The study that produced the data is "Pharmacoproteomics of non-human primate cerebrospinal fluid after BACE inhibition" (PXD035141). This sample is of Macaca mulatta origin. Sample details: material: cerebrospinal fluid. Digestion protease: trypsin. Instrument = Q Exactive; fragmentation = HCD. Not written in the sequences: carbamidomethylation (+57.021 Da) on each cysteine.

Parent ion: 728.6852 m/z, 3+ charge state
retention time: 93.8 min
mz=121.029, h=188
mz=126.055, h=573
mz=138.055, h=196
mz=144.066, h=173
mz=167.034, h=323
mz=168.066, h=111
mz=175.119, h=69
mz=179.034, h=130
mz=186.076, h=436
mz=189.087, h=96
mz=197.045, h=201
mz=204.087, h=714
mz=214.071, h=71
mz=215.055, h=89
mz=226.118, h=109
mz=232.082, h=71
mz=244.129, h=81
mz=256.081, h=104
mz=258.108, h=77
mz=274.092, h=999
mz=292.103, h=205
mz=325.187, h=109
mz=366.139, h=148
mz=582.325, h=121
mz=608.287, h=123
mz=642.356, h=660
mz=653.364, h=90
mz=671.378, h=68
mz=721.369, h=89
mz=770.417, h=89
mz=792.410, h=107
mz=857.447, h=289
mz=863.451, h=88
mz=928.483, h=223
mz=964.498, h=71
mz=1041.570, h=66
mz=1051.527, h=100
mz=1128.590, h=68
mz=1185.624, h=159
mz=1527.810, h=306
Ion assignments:
y1 175.119
y5 642.356
y6 770.417
y7 857.447
y8 928.483
y9 1041.570
y10 1128.590
y11 1185.624
b3 244.129
b8 671.378
b3-H2O 226.118
b4-H2O 325.187
b7-H2O 582.325
b8-H2O 653.364
HexNAc fragment oxonium 138.055
HexNAc fragment oxonium 144.066
HexNAc-2H2O oxonium 168.066
HexNAc-H2O oxonium 186.076
HexNAc oxonium 204.087
NeuAc-H2O oxonium 274.092
NeuAc oxonium 292.103
HexHexNAc oxonium 366.139
Y0 1527.810
internal QE 258.108
Assignment: AATVGSLASQPLQER plus O-linked sugar of composition HexNAc1Hex1NeuAc1 (+656.228 Da), site not determined (high, 90%)